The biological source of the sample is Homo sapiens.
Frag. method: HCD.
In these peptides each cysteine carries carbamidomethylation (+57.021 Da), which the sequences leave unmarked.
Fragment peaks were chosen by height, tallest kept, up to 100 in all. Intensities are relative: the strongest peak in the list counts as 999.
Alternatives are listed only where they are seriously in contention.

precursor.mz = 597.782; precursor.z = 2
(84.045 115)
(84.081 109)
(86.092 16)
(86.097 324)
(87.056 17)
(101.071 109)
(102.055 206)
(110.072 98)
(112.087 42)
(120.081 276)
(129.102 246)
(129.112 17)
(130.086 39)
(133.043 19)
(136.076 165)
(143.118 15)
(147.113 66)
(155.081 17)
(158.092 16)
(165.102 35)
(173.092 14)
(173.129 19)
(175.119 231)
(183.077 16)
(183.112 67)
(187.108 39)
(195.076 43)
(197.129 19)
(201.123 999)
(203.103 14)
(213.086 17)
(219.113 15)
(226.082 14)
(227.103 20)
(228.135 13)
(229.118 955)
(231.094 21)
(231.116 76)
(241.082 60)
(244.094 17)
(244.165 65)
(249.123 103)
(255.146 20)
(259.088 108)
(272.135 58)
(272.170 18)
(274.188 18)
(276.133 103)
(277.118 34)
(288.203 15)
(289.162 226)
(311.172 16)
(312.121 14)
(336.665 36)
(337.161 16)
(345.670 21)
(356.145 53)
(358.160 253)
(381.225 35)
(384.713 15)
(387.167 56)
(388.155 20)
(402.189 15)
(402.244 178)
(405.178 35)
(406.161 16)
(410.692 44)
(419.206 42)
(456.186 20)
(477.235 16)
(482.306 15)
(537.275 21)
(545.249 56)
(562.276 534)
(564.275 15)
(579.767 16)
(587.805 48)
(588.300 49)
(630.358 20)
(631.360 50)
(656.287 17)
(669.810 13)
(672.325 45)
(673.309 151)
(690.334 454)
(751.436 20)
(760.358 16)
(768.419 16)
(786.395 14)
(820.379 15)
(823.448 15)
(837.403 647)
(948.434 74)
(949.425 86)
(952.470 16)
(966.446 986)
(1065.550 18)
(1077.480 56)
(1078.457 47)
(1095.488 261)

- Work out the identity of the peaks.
  y1: 175.119
y2: 289.162
y3: 402.244
y4: 562.276
y5: 690.334
y5 2+: 345.670
y6: 837.403
y6 2+: 419.206
y7: 966.446
y8: 1095.488
b2: 229.118
b3: 358.160
y1-NH3: 158.092
y2-NH3: 272.135
y4-NH3: 545.249
y5-NH3: 673.309
y5-NH3 2+: 337.161
y6-NH3: 820.379
y6-NH3 2+: 410.692
y7-H2O: 948.434
y7-NH3: 949.425
y8-H2O: 1077.480
y8-NH3: 1078.457
a2: 201.123
LN internal: 228.135
EF-CO internal: 249.123
FQ internal: 276.133
EF internal: 277.118
EFQ-H2O internal: 387.167
EFQ internal: 405.178
EEF internal: 406.161
Imm-E-H2O: 84.045
Imm-L/I: 86.097
Imm-N: 87.056
Imm-Q: 101.071
Imm-E: 102.055
Imm-R-NH3: 112.087
Imm-F: 120.081
Imm-R: 129.112
Imm-C(cam): 133.043

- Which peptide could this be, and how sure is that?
  VEEFQCLNR
Estimated confidence: 0.99